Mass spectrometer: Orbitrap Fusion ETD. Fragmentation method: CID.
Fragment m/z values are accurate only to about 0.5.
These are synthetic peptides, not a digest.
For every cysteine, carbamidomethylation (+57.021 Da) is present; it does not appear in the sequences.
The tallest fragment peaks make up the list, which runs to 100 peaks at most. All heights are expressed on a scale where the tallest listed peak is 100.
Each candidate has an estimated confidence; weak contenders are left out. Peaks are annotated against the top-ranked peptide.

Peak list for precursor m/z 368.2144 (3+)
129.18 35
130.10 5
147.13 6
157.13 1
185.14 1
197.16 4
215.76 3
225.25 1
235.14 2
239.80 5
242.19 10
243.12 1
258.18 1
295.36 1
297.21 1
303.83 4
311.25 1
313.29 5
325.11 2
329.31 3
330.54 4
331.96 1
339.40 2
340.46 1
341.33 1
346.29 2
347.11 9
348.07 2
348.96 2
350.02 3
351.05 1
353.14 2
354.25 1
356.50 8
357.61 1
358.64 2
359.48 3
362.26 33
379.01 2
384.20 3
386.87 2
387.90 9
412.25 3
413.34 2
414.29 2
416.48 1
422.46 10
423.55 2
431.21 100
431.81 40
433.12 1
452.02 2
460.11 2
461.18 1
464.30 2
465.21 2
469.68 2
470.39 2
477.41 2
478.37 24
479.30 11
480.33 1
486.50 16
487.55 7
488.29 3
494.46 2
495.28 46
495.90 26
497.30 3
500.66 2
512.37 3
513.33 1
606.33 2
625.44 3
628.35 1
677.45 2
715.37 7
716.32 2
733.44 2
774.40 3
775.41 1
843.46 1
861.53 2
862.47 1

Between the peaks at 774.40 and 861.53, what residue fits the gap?
Between the peaks lies a gap of 87.13, matching serine (S), for which the residue mass is 87.03.

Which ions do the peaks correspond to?
| m/z | ion |
|---|---|
| 129.18 | y1-H2O |
| 147.13 | y1 |
| 242.19 | b2 |
| 303.83 | y5 2+ |
| 313.29 | b6 2+ |
| 339.40 | y6 2+ |
| 347.11 | y3 |
| 362.26 | p-H2O 3+ |
| 387.90 | y7 2+ |
| 422.46 | y8-H2O 2+ |
| 431.21 | y8 2+ |
| 478.37 | y4 |
| 486.50 | y9-H2O 2+ |
| 495.28 | y9 2+ |
| 497.30 | b5 |
| 625.44 | b6 |
| 774.40 | y7 |
| 775.41 | y7 isotope |
| 861.53 | y8 |
| 862.47 | y8 isotope |

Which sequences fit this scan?
IKSPAKMAEK [near certain]